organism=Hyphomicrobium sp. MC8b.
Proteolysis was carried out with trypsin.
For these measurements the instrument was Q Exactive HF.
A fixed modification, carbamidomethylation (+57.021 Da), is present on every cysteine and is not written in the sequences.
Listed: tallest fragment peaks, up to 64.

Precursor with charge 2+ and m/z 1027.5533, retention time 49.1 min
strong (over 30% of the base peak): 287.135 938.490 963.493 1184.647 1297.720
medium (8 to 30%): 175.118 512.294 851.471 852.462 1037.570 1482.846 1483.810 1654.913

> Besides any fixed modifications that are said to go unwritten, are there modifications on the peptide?
No reportable modification.

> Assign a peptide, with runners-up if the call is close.
TGQIGDGKIFVSPIEHTVR
Reliability: 0.99

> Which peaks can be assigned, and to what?
1184.647 y10, 1297.720 y11, 938.490 y8, 287.135 b3, 1037.570 y9, 1654.913 y15, 852.462 b9-18, 851.471 y7, 1482.846 y13, 512.294 y4, 175.118 y1